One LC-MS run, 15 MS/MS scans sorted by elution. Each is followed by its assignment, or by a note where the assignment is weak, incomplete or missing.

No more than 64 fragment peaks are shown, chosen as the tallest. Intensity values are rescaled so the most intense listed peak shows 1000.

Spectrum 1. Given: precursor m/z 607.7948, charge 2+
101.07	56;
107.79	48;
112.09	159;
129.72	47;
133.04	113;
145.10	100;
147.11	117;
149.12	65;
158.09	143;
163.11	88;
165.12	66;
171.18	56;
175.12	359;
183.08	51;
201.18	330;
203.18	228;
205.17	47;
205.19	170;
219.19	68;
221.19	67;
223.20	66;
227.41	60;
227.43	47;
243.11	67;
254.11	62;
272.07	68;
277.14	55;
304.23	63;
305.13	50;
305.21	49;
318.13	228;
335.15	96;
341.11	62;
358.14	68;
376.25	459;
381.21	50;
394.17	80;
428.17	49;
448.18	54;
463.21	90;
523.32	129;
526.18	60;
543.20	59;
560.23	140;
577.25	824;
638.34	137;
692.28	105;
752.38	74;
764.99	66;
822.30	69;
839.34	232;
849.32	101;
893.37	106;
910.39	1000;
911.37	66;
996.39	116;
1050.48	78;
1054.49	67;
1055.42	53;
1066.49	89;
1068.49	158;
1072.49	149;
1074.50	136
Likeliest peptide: [iTRAQ8plex]-AFDNQC[Carbamidomethyl]R
Assignment confidence: 99%
Monoisotopic mass: 1213.5817 Da
Error: -5.4 ppm
Explained intensity: 43%
Stretches of unproven order: none
Assignments: y1 175.12, y2 335.15, y3 463.21, y4 577.25, y5 692.28, y6 839.34, b1 376.25, b2 523.32, b3 638.34, b4 752.38, y1-NH3 158.09, y2-NH3 318.13, y4-NH3 560.23, y6-NH3 822.30, internal DNQ 358.14, imm(Q) 101.07, imm(R-NH3) 112.09, imm(C(cam)) 133.04, cleaved tag 305.21

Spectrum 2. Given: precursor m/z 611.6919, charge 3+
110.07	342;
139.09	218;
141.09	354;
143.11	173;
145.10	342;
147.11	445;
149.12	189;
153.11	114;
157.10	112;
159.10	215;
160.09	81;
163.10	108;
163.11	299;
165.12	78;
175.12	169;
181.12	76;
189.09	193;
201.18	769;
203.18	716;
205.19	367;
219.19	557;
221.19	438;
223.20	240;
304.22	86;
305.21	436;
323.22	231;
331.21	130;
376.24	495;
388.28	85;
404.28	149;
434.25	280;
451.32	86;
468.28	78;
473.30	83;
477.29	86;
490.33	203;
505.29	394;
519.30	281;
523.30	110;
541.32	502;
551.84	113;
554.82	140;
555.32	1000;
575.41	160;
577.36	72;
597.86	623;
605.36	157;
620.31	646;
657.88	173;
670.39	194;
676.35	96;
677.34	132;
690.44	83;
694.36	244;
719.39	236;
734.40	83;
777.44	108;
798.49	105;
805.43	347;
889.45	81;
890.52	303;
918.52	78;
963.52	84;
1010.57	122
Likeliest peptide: [iTRAQ8plex]-VDPDK[iTRAQ8plex]PLEGVR
Assignment confidence: 90%
Monoisotopic mass: 1832.0617 Da
Error: -4.3 ppm
Explained intensity: 17%
Stretches of unproven order: P3-D4, P6-E8, G9-V10
Assignments: y1 175.12, y3 331.21, y6 670.39, y7++ 551.84, y9++ 657.88, b1 404.28, b2 519.30, y5-H2O 555.32, cleaved tag 305.21

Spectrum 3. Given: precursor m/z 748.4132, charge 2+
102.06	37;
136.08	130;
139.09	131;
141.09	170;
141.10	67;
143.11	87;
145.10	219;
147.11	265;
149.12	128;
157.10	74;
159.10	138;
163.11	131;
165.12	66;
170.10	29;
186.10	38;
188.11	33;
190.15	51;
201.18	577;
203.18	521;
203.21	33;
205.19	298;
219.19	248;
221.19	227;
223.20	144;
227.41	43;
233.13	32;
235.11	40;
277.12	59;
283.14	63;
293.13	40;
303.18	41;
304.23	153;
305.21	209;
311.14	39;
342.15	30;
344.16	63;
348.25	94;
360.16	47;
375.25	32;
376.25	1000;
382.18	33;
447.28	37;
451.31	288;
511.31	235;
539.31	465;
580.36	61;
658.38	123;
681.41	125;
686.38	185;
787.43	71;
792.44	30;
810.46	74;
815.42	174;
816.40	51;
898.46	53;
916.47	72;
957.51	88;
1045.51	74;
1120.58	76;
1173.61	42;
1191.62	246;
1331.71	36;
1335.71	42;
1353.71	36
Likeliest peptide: [iTRAQ8plex]-AYFETEK[iTRAQ8plex]
Assignment confidence: 99%
Monoisotopic mass: 1494.8180 Da
Error: -4.1 ppm
Explained intensity: 43%
Stretches of unproven order: none
Assignments: y1 451.31, y2 580.36, y3 681.41, y4 810.46, y5 957.51, y6 1120.58, b1 376.25, b2 539.31, b3 686.38, b4 815.42, b5 916.47, b6 1045.51, y4-H2O 792.44, b5-H2O 898.46, a1 348.25, a2 511.31, a3 658.38, a4 787.43, imm(E) 102.06, imm(Y) 136.08, cleaved tag 305.21

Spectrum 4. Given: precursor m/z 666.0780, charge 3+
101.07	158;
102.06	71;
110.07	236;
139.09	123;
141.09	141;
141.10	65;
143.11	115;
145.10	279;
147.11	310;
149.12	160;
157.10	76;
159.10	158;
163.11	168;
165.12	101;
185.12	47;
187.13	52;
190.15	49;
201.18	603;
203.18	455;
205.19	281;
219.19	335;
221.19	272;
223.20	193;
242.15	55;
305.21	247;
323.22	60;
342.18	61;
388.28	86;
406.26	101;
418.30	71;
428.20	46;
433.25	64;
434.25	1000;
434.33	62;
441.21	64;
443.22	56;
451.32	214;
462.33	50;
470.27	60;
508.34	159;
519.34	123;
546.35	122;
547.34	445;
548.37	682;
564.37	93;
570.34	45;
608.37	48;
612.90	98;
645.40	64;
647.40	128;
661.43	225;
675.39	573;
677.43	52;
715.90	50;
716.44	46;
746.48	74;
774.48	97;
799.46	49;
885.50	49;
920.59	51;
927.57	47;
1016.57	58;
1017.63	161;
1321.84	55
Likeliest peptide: [iTRAQ8plex]-EIQPPFK[iTRAQ8plex]PK[iTRAQ8plex]
Assignment confidence: 99%
Monoisotopic mass: 1995.2285 Da
Error: -8.2 ppm
Explained intensity: 41%
Stretches of unproven order: none
Assignments: y1 451.32, y2 548.37, y4++ 564.37, y5++ 612.90, y6 1321.84, y6++ 661.43, b1 434.25, b2 547.34, b3 675.39, b6 1016.57, a1 406.26, a2 519.34, a3 647.40, internal PPF 342.18, internal PFK[iTRAQ8plex] 677.43, internal PPFK[iTRAQ8plex] 774.48, imm(Q) 101.07, imm(E) 102.06

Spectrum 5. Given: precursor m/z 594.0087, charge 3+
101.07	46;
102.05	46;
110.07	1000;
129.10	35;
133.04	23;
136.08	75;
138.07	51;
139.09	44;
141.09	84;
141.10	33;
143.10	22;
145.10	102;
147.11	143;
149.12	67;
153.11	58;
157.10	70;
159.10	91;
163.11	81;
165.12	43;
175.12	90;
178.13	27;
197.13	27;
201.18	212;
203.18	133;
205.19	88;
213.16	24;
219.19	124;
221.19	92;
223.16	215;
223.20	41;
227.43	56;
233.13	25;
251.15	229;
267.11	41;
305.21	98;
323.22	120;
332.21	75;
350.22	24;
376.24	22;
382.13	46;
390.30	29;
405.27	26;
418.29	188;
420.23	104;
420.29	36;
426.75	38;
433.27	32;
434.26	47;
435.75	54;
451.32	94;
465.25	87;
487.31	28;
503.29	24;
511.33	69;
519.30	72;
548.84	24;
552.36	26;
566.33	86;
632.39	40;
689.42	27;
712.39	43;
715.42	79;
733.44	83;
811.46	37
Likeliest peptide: [iTRAQ8plex]-DVITHVVC[Carbamidomethyl]TK[iTRAQ8plex]
Assignment confidence: 99%
Monoisotopic mass: 1779.0174 Da
Error: -7.4 ppm
Explained intensity: 33%
Stretches of unproven order: none
Assignments: y1 451.32, y2 552.36, y3 712.39, y4 811.46, b1 420.23, b2 519.30, b3 632.39, b4 733.44, b5++ 435.75, b4-H2O 715.42, b5-H2O++ 426.75, imm(H) 110.07, cleaved tag 305.21

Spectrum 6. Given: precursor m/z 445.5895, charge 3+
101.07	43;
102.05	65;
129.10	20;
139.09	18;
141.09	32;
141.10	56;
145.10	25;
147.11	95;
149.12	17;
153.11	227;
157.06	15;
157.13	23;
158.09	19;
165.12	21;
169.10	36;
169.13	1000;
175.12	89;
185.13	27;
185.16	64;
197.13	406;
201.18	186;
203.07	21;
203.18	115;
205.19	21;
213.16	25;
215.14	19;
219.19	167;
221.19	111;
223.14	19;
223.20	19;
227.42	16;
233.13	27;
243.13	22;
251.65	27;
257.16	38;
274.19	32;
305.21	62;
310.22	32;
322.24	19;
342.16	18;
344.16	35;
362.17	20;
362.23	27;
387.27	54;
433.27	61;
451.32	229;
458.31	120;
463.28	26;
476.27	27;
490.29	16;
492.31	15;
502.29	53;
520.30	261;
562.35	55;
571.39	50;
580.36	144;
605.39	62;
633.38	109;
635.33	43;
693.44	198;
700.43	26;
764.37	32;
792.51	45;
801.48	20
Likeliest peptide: [iTRAQ8plex]-QSDELALVR
Assignment confidence: 99%
Monoisotopic mass: 1333.7508 Da
Error: -3.1 ppm
Explained intensity: 21%
Stretches of unproven order: none
Assignments: y1 175.12, y2 274.19, y3 387.27, y4 458.31, y5 571.39, y6 700.43, b1 433.27, b2 520.30, b3 635.33, b4 764.37, y1-NH3 158.09, y2-NH3 257.16, b2-H2O 502.29, a2 492.31, imm(Q) 101.07, imm(E) 102.05, cleaved tag 305.21

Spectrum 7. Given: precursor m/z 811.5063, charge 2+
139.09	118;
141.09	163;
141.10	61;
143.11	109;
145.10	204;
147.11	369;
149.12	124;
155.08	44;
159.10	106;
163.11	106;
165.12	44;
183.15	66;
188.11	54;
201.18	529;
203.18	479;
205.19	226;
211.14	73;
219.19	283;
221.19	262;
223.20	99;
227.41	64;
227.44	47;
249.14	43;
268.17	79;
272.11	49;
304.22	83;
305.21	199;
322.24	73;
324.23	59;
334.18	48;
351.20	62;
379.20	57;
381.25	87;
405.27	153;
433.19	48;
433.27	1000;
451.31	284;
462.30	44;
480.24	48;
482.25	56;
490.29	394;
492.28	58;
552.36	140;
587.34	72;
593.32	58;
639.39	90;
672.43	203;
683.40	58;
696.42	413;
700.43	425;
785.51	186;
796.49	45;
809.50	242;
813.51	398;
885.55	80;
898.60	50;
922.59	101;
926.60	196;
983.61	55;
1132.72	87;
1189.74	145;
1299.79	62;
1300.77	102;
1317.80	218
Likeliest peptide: [iTRAQ8plex]-QGPLLIGSTK[iTRAQ8plex]
Assignment confidence: 99%
Monoisotopic mass: 1621.0024 Da
Error: -2.7 ppm
Explained intensity: 53%
Stretches of unproven order: none
Assignments: y1 451.31, y2 552.36, y3 639.39, y4 696.42, y5 809.50, y6 922.59, y8 1132.72, y9 1189.74, b1 433.27, b2 490.29, b3 587.34, b4 700.43, b5 813.51, b6 926.60, b7 983.61, b4-NH3 683.40, b5-NH3 796.49, a1 405.27, a2 462.30, a4 672.43, a5 785.51, a6 898.60, internal GP 155.08, internal PL-CO 183.15, internal PL 211.14, internal GPL 268.17, cleaved tag 305.21

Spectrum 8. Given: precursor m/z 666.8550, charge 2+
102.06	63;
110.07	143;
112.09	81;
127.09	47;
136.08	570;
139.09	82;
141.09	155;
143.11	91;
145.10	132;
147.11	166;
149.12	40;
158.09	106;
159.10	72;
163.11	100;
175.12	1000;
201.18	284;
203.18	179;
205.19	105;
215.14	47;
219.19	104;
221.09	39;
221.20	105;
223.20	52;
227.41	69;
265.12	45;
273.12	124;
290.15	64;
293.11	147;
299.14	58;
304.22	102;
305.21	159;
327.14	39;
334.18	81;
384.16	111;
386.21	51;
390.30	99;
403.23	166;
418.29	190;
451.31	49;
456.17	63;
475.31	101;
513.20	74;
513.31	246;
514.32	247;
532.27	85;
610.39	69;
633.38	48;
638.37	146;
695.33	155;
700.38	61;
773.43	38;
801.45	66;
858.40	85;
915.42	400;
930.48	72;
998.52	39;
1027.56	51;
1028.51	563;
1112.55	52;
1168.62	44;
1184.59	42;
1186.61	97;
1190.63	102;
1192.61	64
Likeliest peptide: [iTRAQ8plex]-IGYYEIDR
Assignment confidence: 99%
Monoisotopic mass: 1331.7028 Da
Error: -5.5 ppm
Explained intensity: 50%
Stretches of unproven order: none
Assignments: y1 175.12, y2 290.15, y3 403.23, y4 532.27, y5 695.33, y6 858.40, y7 915.42, b1 418.29, b2 475.31, b3 638.37, b4 801.45, b5 930.48, y1-NH3 158.09, y2-NH3 273.12, y3-NH3 386.21, a1 390.30, a3 610.39, internal GY 221.09, internal YE-CO 265.12, internal YE 293.11, internal YY-CO 299.14, internal YY 327.14, internal GYY 384.16, internal YYE 456.17, imm(E) 102.06, imm(R-NH3) 112.09, imm(Y) 136.08

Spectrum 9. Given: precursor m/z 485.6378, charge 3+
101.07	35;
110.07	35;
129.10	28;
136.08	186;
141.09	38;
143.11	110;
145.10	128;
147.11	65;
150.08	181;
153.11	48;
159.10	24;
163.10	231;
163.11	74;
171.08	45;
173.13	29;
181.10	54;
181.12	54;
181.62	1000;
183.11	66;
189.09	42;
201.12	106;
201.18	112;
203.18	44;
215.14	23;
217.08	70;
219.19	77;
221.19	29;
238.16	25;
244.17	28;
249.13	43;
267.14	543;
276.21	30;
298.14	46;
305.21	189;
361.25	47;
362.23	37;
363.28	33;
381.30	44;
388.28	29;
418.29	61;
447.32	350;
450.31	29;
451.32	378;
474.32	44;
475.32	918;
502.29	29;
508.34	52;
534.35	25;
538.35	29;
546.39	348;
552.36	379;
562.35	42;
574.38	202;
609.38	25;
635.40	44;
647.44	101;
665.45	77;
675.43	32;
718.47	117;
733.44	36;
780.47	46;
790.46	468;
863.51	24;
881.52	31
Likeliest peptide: [iTRAQ8plex]-LRESLTK[iTRAQ8plex]
Assignment confidence: 80%
Other candidates: [iTRAQ8plex]-GISISELK[iTRAQ8plex] (confidence 15%)
Assignments under the best match: y1 451.32, y2 552.36, y3 665.45, y5 881.52, b1 418.29, y2-H2O 534.35, y3-H2O 647.44, y5-H2O 863.51, cleaved tag 305.21

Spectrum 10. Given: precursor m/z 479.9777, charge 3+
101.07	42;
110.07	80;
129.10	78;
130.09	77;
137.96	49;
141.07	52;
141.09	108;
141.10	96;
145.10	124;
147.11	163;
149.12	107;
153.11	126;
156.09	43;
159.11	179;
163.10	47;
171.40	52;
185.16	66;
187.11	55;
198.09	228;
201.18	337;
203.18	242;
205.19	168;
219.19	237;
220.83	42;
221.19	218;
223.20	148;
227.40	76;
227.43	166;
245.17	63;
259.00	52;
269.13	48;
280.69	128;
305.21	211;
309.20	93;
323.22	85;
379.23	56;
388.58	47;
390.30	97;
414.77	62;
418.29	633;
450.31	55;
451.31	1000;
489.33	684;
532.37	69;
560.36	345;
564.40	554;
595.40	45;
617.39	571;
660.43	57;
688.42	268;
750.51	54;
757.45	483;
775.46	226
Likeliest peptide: [iTRAQ8plex]-LAAGASVLK[iTRAQ8plex]
Assignment confidence: 99%
Monoisotopic mass: 1436.9176 Da
Error: -4.4 ppm
Explained intensity: 53%
Stretches of unproven order: none
Assignments: y1 451.31, y2 564.40, b1 418.29, b2 489.33, b3 560.36, b4 617.39, b5 688.42, b6 775.46, b6-H2O 757.45, a1 390.30, a3 532.37, a5 660.43

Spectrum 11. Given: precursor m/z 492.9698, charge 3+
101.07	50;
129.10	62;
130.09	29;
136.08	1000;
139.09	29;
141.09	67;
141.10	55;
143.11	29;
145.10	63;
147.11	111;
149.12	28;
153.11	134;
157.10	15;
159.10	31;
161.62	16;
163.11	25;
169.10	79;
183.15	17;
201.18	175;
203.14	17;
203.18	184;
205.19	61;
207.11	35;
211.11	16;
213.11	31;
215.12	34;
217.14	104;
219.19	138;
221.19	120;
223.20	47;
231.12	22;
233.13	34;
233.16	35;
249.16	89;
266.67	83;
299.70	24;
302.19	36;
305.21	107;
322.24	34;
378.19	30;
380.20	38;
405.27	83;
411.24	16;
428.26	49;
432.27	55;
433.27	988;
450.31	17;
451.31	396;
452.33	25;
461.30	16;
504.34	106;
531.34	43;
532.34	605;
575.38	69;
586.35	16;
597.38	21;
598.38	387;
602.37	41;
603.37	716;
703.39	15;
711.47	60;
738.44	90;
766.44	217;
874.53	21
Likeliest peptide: [iTRAQ8plex]-QVAYIFK[iTRAQ8plex]
Assignment confidence: 99%
Monoisotopic mass: 1475.8962 Da
Error: -5.8 ppm
Explained intensity: 67%
Stretches of unproven order: none
Assignments: y1 451.31, y2 598.38, y2++ 299.70, y3 711.47, y4 874.53, b1 433.27, b2 532.34, b3 603.37, b4 766.44, b3-NH3 586.35, a1 405.27, a2 504.34, a3 575.38, a4 738.44, imm(Q) 101.07, imm(Y) 136.08, cleaved tag 305.21

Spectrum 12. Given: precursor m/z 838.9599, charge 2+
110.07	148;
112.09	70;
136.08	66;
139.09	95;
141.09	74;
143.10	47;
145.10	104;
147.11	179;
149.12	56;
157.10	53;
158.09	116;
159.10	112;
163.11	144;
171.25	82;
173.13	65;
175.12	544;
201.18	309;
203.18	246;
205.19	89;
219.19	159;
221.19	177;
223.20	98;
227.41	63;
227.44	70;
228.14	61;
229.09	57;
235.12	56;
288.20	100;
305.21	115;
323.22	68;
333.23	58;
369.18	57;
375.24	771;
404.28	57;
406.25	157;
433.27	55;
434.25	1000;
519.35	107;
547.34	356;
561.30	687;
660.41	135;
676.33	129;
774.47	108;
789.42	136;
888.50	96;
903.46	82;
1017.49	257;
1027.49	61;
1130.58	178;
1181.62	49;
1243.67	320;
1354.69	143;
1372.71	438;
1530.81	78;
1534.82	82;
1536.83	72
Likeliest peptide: [iTRAQ8plex]-ELINNLDADSLR
Assignment confidence: 99%
Monoisotopic mass: 1675.9048 Da
Error: +0.3 ppm
Explained intensity: 64%
Stretches of unproven order: A8-D9
Assignments: y1 175.12, y2 288.20, y3 375.24, y5 561.30, y6 676.33, y7 789.42, y8 903.46, y9 1017.49, y10 1130.58, y11 1243.67, b1 434.25, b2 547.34, b3 660.41, b4 774.47, b5 888.50, y1-NH3 158.09, b10-NH3 1372.71, a1 406.25, a2 519.35, internal IN 228.14, internal NN 229.09, imm(R-NH3) 112.09

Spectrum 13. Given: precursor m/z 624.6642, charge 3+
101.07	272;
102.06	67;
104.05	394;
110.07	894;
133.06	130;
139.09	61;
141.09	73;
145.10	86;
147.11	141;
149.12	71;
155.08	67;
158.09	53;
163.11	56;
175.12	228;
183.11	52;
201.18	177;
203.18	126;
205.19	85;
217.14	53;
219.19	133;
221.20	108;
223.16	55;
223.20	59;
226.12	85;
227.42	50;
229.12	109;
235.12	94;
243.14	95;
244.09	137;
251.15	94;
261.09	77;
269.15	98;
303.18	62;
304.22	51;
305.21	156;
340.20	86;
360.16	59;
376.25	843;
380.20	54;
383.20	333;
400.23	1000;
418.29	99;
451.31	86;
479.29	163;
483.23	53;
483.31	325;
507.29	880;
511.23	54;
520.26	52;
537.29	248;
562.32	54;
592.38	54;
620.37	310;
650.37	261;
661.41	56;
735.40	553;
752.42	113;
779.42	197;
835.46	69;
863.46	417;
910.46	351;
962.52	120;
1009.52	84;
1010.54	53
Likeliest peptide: [iTRAQ8plex]-AMIDQVMELHPGAR
Assignment confidence: 99%
Monoisotopic mass: 1870.9700 Da
Error: +0.4 ppm
Explained intensity: 78%
Stretches of unproven order: G12-A13
Assignments: y1 175.12, y3 303.18, y4 400.23, y5 537.29, y5++ 269.15, y6 650.37, y7 779.42, y8 910.46, y9 1009.52, b1 376.25, b2 507.29, b3 620.37, b4 735.40, b5 863.46, b6 962.52, y1-NH3 158.09, y4-NH3 383.20, y5-NH3 520.26, a2 479.29, a3 592.38, a5 835.46, internal PG 155.08, internal LH-CO 223.16, internal PGA 226.12, internal ID 229.12, internal HP 235.12, internal DQ 244.09, internal LH 251.15, internal ME 261.09, internal MID 360.16, internal MELH 511.23, imm(Q) 101.07, imm(E) 102.06, imm(M) 104.05, imm(H) 110.07, cleaved tag 305.21

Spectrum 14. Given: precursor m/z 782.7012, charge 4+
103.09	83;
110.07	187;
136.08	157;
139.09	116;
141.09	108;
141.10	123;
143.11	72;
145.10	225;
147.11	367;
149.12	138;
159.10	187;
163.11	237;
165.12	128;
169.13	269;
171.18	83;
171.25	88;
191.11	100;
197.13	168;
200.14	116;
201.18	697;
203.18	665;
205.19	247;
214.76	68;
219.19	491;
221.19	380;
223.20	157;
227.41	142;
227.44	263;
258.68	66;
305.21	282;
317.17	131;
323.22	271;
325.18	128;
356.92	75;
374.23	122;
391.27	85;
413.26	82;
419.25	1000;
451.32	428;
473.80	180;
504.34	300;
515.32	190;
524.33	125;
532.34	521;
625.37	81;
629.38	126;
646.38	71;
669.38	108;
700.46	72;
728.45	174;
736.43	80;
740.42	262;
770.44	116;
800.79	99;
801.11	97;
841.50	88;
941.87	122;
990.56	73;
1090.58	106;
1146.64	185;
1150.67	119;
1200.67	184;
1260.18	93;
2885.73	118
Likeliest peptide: [iTRAQ8plex]-NLPVPVYLRPLDEK[iTRAQ8plex]DTSMK[iTRAQ8plex]
Assignment confidence: 90%
Monoisotopic mass: 3126.7879 Da
Error: -3.9 ppm
Explained intensity: 29%
Stretches of unproven order: P5-D12, E13-D15, S17-M18
Assignments: y1 451.32, y3 669.38, y4 770.44, y15++ 1200.67, y15+++ 800.79, b1 419.25, b2 532.34, b3 629.38, b4 728.45, b12++ 841.50, b2-NH3 515.32, a1 391.27, a2 504.34, a4 700.46, imm(Y) 136.08

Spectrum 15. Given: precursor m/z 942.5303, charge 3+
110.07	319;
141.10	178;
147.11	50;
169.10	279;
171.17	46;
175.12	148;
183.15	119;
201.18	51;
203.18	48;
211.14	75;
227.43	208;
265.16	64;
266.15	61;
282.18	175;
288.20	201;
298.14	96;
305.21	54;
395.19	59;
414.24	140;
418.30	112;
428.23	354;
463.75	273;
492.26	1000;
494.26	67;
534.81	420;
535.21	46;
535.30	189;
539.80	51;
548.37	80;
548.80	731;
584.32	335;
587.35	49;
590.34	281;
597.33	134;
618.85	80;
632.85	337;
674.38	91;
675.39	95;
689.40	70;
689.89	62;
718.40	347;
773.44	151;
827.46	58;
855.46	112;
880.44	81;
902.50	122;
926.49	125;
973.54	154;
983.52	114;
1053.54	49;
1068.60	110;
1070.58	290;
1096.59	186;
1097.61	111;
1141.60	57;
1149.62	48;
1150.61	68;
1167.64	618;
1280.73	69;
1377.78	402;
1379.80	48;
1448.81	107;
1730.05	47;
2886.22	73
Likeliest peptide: [iTRAQ8plex]-LGDQHAGLPALAPIPPAEVSGLEIR
Assignment confidence: 99%
Monoisotopic mass: 2824.5754 Da
Error: -2.2 ppm
Explained intensity: 80%
Stretches of unproven order: G2-D3, G21-E23
Assignments: y1 175.12, y2 288.20, y5 587.35, y6 674.38, y7 773.44, y8 902.50, y9 973.54, y10 1070.58, y11 1167.64, y11++ 584.32, y12 1280.73, b1 418.30, b3 590.34, b4 718.40, b5 855.46, b5++ 428.23, b6 926.49, b6++ 463.75, b7 983.52, b7++ 492.26, b8 1096.59, b8++ 548.80, b9++ 597.33, b10++ 632.85, b11 1377.78, b11++ 689.40, b12 1448.81, y10-NH3 1053.54, y11-H2O 1149.62, y11-NH3 1150.61, b8-H2O++ 539.80, a5 827.46, a8 1068.60, internal PA-CO 141.10, internal PA 169.10, internal LP-CO 183.15, internal LP 211.14, internal LPA 282.18, internal PAE 298.14, internal PPAE 395.19, internal PPAEV 494.26, imm(H) 110.07

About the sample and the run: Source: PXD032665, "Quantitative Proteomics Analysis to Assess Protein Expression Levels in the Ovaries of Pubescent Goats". Biological source: Capra hircus. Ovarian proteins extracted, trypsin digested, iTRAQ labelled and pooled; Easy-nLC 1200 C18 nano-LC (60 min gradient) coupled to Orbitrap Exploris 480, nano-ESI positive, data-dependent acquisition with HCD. Experimental condition: strain: Anhui white goat; material: ovary; itraq mix: prepubertal and pubertal ovaries. The digestion used trypsin.